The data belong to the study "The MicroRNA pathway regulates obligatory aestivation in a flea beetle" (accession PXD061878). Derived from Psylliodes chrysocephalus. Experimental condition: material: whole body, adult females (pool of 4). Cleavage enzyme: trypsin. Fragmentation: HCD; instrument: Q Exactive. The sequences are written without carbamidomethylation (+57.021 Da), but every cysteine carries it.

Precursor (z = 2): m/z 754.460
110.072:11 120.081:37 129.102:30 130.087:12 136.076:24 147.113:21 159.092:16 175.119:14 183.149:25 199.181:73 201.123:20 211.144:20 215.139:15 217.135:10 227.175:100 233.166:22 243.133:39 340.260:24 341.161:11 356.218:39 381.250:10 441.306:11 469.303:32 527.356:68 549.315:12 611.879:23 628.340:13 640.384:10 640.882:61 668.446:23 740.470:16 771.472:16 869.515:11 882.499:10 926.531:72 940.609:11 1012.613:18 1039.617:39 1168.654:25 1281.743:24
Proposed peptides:
#1 LLLELGENVPALVK, 99%
Bond coverage: 9 of 13
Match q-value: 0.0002
Precursor neutral mass: 1506.905 Da
Assignments: 129.10 y1-H2O | 130.09 y1-NH3 | 147.11 y1 | 199.18 a2 | 215.14 internal LE-CO | 227.18 b2 | 243.13 internal LE | 340.26 b3 | 356.22 internal LLE | 381.25 internal VPAL | 441.31 a4 | 469.30 b4 | 527.36 y5 | 740.47 y7 | 869.52 y8 | 882.50 b8 | 926.53 y9 | 1039.62 y10 | 1168.65 y11 | 1281.74 y12